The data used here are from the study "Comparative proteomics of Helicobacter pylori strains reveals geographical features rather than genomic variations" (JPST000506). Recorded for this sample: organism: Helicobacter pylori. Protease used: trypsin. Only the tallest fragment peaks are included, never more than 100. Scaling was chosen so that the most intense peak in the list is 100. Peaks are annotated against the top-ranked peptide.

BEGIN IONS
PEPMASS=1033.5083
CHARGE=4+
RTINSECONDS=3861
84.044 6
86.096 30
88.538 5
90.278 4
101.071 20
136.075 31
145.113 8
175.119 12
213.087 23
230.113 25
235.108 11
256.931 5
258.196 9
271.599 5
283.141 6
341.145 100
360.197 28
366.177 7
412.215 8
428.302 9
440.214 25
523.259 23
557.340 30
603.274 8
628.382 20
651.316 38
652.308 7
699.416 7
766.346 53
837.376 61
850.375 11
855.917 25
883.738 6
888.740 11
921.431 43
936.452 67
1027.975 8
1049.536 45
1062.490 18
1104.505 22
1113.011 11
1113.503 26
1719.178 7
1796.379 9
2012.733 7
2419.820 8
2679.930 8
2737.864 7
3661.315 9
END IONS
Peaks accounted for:
* 175.119 = y1 +R
* 360.197 = y3 +GQ
* 523.259 = y4 +Y
* 651.316 = y5 +Q
* 766.346 = y6 +D
* 837.376 = y7 +A
* 936.452 = y8 +V
* 1049.536 = y9 +L
* 258.196 = b1 +[+144.1021]-I
* 428.302 = b3 +VA
* 557.340 = b4 +E
* 628.382 = b5 +A
* 699.416 = b6 +A
* 855.917 = b15++
* 921.431 = b16++ +M
* 1062.490 = b20++
* 1113.011 = b21++ +T
* 1104.505 = b21-NH3++
* 1796.379 = b34-NH3++
* 213.087 = int. PD
* 230.113 = int. GAT
* 235.108 = int. YA
* 283.141 = int. PGGA
* 341.145 = int. PDQ
* 440.214 = int. PDQV
* 603.274 = int. PDQVY
* 84.044 = Imm-E-H2O
* 86.096 = Imm-L/I
* 101.071 = Imm-Q
* 136.075 = Imm-Y
Candidates: {"[+144.1021]-IVAEAAC[+57.0215]AEGETIHNMPGGATPDQVYAALLVADQYGQR": "high, 90%"}
Modified residues: an iTRAQ 4-plex tag on the N-terminus and carbamidomethylation on C7
Calculated monoisotopic mass: 4129.9959 Da
Precursor error: +2.0 ppm
Share of listed intensity explained: 84%
Observed mass: 4130.004 Da